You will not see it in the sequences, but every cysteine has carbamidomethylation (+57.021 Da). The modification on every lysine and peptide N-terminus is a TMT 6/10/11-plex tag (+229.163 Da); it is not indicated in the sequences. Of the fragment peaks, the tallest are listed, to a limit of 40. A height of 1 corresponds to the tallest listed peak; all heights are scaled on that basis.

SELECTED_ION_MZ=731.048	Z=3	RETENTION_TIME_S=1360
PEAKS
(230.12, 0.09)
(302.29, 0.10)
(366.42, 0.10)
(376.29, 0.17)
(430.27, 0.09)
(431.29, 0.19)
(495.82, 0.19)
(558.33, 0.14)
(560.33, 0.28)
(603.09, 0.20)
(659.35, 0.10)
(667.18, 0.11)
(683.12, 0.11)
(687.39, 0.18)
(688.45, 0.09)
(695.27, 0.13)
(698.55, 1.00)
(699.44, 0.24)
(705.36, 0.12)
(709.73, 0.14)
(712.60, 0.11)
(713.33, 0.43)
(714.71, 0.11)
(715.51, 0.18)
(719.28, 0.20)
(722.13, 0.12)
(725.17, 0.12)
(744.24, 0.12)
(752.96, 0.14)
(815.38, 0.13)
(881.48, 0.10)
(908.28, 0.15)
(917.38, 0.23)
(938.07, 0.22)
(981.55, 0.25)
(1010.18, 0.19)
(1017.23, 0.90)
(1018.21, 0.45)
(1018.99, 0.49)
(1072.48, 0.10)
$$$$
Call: SLQEQQEEEEEARK (confidence 99%)
Modified residues: only the fixed ones
Elemental formula: C85[13C]8H153N23[15N]2O35
Monoisotopic mass: 2190.1170 Da
Matched intensity: 29%
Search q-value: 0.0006
Organism: Homo sapiens
Residues the ladder does not order: Q6-E7, A12-R13
Ion assignments:
376.29 → y1
302.29 → y3 2+
431.29 → y5 2+
495.82 → y6 2+
560.33 → y7 2+
752.96 → y10 2+
881.48 → y12 2+
938.07 → y13 2+
430.27 → b2
558.33 → b3
687.39 → b4
815.38 → b5
1072.48 → b7
908.28 → b13 2+
659.35 → a4
725.17 → prec-H2O 3+
688.45 → b4 M+1

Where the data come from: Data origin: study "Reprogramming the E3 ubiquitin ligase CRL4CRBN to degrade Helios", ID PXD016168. The origin of the sample is Homo sapiens. The sample: run type: fraction series; strain: Jurkat; material: cells; health: T-cell acute lymphoblastic leukemia cell line; time: 4 hours; tmt channels: vehicle (DMSO) x3, ALV1 1 µM, ALV2 1 µM; fraction: 7. Enzymatic digestion was performed using trypsin. Setup: Orbitrap Fusion Lumos, CID. Expect fragment mass errors of up to 0.5 m/z.